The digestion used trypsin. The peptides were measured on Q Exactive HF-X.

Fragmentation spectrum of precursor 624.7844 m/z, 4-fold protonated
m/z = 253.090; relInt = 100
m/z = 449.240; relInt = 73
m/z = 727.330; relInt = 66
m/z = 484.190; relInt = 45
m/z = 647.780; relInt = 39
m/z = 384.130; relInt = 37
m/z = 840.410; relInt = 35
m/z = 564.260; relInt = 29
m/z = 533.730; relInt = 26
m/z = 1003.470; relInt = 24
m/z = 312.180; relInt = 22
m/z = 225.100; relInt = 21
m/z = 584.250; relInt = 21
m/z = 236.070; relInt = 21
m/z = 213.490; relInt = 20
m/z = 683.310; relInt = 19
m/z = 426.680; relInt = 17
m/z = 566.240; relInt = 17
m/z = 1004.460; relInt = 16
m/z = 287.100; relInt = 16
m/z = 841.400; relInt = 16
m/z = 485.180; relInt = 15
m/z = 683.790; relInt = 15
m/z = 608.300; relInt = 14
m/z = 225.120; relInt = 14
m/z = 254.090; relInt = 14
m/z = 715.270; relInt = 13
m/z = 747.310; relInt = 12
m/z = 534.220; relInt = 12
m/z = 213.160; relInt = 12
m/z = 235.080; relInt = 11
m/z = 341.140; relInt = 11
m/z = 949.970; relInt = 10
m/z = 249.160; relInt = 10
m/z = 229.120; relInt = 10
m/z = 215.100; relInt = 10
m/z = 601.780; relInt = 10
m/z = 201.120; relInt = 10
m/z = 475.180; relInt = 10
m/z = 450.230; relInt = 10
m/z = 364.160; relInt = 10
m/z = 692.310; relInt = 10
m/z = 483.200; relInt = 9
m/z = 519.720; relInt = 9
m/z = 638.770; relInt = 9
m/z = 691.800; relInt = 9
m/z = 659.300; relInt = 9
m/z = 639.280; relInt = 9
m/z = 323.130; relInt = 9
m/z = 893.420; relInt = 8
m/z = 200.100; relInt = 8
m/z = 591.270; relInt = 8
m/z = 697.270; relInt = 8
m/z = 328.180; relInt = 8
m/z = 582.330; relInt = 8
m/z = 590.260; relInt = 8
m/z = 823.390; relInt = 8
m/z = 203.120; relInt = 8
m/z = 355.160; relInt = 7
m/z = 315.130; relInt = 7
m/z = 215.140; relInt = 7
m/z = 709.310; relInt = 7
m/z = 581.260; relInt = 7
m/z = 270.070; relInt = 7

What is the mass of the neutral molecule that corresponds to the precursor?
2495.108 Da [(m/z − 1.00728) × 4].

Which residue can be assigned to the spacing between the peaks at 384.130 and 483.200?
Difference 99.070, in line with valine (V) (residue mass 99.068).

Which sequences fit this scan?
DHMVTMHDVLDAQYLYDHHR
Chance of being right: 99%
Next best: none in contention

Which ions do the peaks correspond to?
internal-VL (213.160) | internal-DV (215.100) | a2 (225.100) | y3^2+ (225.120) | b2-H2O (235.080) | b2 (253.090) | y2 (312.180) | internal-DAQ (315.130) | b8^3+ (323.130) | y5-H2O^2+ (355.160) | y5^2+ (364.160) | b3 (384.130) | b7^2+ (426.680) | y3 (449.240) | b8-H2O^2+ (475.180) | b4 (483.200) | b8^2+ (484.190) | internal-TMHD (485.180) | b9^2+ (533.730) | y4 (564.260) | b5-H2O (566.240) | b10-H2O^2+ (581.260) | b5 (584.250) | b10^2+ (590.260) | y9^2+ (601.780) | b11-H2O^2+ (638.770) | b11^2+ (647.780) | y10^2+ (659.300) | b12^2+ (683.310) | b6-H2O (697.270) | y5-H2O (709.310) | y5 (727.330) | y6-NH3 (823.390) | y6 (840.410) | y7 (1003.470)

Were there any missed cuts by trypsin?
No missed sites.

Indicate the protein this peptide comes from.
H/ACA ribonucleoprotein complex subunit DKC1 (Dkc1, P40615), residues 259 to 278.

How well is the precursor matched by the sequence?
Expected m/z 624.7850; deviation -1.0 ppm.